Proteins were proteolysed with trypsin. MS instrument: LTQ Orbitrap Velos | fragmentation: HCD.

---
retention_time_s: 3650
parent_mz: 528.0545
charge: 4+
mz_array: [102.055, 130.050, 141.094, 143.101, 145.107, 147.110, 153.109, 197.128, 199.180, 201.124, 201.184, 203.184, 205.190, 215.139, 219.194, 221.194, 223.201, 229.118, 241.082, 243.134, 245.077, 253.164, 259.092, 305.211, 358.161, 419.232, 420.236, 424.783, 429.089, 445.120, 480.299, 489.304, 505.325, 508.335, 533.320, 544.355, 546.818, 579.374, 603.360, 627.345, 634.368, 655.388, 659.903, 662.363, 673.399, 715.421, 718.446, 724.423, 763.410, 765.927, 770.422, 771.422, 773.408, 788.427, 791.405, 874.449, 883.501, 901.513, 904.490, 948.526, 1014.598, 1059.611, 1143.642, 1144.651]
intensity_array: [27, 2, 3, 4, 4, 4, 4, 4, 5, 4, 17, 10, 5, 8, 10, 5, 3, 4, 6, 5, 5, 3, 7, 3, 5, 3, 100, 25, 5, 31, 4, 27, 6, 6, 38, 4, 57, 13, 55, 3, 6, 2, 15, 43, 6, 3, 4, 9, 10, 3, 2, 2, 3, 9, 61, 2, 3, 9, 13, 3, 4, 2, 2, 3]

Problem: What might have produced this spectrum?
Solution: [iTRAQ8plex]-DIEEIIDELRAGK[iTRAQ8plex] (almost certain)

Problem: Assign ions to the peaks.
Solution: 508.335 [y2] | 579.374 [y3] | 424.783 [y5++] | 489.304 [y6++] | 546.818 [y7++] | 603.360 [y8++] | 659.903 [y9++] | 724.423 [y10++] | 420.236 [b1] | 533.320 [b2] | 662.363 [b3] | 791.405 [b4] | 904.490 [b5] | 718.446 [y4-NH3] | 480.299 [y6-H2O++] | 715.421 [y10-H2O++] | 505.325 [a2] | 634.368 [a3] | 763.410 [a4] | 201.124 [internal ID-CO] | 215.139 [internal IE-CO] | 229.118 [internal ID] | 241.082 [internal EE-H2O] | 243.134 [internal IE] | 245.077 [internal DE] | 259.092 [internal EE] | 358.161 [internal IDE] | 102.055 [imm(E)] | 305.211 [whole tag]

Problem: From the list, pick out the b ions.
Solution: b1, b2, b3, b4 and b5.